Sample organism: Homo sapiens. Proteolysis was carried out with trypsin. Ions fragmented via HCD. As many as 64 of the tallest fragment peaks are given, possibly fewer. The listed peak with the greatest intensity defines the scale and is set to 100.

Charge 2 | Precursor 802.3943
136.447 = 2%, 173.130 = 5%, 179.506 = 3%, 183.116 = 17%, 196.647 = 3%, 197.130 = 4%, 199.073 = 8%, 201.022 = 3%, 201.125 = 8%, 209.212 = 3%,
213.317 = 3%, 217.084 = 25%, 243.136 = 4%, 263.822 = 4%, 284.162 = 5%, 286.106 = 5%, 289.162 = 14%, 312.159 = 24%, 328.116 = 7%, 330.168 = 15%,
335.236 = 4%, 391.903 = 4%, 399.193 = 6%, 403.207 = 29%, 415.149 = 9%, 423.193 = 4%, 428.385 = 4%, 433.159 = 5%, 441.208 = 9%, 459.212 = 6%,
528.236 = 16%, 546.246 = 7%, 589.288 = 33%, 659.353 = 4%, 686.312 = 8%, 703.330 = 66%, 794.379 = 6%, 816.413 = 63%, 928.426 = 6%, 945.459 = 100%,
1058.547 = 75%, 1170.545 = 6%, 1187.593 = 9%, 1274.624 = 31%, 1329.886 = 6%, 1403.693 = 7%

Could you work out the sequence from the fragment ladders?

Taking the precursor at m/z 802.3943 with its charge of 2+, we get a neutral mass of 1602.774 Da.

y ions: C-terminus first, starting mass water plus a proton (19.018):
y2 289.162: +270.144 = a gap, perhaps N + R
y3 403.207: +114.045 = N
y4 589.288: +186.081 = W
y5 703.330: +114.042 = N
y6 816.413: +113.083 = L/I
y7 945.459: +129.046 = E
y8 1058.547: +113.088 = L/I
y9 1187.593: +129.046 = tentatively E
y10 1274.624: +87.031 = S
End of the y ladder to MH+: 329.16 = a gap that this step does not resolve

We read the b series from the N-terminus, starting from a proton (1.007):
b2 201.125: +200.118 = a gap, perhaps L/I + S, or T + V
b3 330.168: +129.043 = E
b5 546.246: +216.078 = a gap, perhaps D + T, or E + S

These steps get as far as [200.118 Da]ES[129.046 Da]LELNWN[270.144 Da], leaving the gaps open. L = Leu or Ile.

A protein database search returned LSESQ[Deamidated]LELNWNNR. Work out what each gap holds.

Gap 200.118 -> LS (200.116)
Gap 129.046 -> Q[Deamidated] (129.043)
Gap 270.144 -> NR (270.144)
Peptide mass: 1602.764 Da (calculated).

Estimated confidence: 99%
Assignments: 173.130 a2; 183.116 b2-H2O; 199.073 int. SE-H2O; 201.125 b2; 217.084 int. SE; 243.136 int. Q[Deamidated]L; 289.162 y2; 312.159 b3-H2O; 330.168 b3; 399.193 b4-H2O; 403.207 y3; 433.159 int. SESQ[Deamidated]; 459.212 int. ESQ[Deamidated]L; 528.236 b5-H2O; 546.246 b5; 589.288 y4; 686.312 y5-NH3; 703.330 y5; 816.413 y6; 928.426 y7-NH3; 945.459 y7; 1058.547 y8; 1170.545 y9-NH3; 1187.593 y9; 1274.624 y10